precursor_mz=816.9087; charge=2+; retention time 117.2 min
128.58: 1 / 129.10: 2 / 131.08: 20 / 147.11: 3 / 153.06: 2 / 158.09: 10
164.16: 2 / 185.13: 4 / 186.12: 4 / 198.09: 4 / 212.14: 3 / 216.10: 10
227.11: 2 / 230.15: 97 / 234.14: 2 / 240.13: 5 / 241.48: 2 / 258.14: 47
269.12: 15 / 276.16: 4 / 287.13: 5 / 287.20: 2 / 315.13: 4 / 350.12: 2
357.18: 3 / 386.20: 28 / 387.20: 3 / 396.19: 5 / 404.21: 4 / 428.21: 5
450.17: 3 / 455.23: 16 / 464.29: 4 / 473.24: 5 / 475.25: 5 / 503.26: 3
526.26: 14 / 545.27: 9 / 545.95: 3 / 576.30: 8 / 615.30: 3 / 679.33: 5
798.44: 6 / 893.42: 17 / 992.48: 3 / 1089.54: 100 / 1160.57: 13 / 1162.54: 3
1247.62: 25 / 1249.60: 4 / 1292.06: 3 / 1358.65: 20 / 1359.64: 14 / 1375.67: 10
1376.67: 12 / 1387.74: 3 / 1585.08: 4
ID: [+57.0215]-TVQSAPVSTETAQEK - 60%
Observed mass: 1631.803 Da
Peak assignments: 147.11 -> y1, 276.16 -> y2, 404.21 -> y3, 475.25 -> y4, 576.30 -> y5, 893.42 -> y8, 992.48 -> y9, 1089.54 -> y10, 545.27 -> y10 2+, 1160.57 -> y11, 1247.62 -> y12, 1375.67 -> y13, 258.14 -> b2, 386.20 -> b3, 473.24 -> b4, 129.10 -> y1-H2O, 615.30 -> y12-H2O 2+, 1358.65 -> y13-NH3, 679.33 -> y13-H2O 2+, 240.13 -> b2-H2O, 455.23 -> b4-H2O, 526.26 -> b5-H2O, 131.08 -> a1, 230.15 -> a2, 198.09 -> int QS-H2O, 216.10 -> int QS, 269.12 -> int QSA-H2O, 287.13 -> int QSA, 1376.67 -> y13 isotope

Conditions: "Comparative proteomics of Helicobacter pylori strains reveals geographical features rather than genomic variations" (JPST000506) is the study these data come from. Sample details: organism: Helicobacter pylori. The digestion used trypsin.